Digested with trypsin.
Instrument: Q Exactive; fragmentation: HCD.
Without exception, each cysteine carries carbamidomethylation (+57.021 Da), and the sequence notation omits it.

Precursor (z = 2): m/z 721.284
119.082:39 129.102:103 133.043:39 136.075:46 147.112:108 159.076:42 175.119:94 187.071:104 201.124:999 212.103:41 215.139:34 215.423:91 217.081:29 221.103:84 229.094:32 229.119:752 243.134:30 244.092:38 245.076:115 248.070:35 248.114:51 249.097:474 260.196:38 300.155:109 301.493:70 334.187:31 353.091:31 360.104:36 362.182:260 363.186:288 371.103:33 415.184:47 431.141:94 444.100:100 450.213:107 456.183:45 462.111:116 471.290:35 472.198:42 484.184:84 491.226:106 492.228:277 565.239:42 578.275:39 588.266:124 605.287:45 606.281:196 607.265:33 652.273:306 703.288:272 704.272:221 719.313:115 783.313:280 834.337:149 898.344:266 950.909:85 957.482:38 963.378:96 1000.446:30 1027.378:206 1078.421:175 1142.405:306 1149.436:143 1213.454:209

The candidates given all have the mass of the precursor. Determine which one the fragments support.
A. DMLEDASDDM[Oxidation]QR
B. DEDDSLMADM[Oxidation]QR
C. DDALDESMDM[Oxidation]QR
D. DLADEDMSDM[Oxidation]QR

Candidate D.

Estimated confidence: 0.99
Annotated peaks:
  159.076 AD-CO internal
  175.119 y1
  187.071 AD internal
  201.124 a2
  217.081 DE-CO internal
  229.119 b2
  245.076 DE internal
  300.155 b3
  360.104 DED internal
  415.184 b4
  431.141 ADED internal
  450.213 y3
  565.239 y4
  652.273 y5
  719.313 y6-CH4SO
  783.313 y6
  834.337 y7-CH4SO
  898.344 y7
  963.378 y8-CH4SO
  1027.378 y8
  1142.405 y9
  1213.454 y10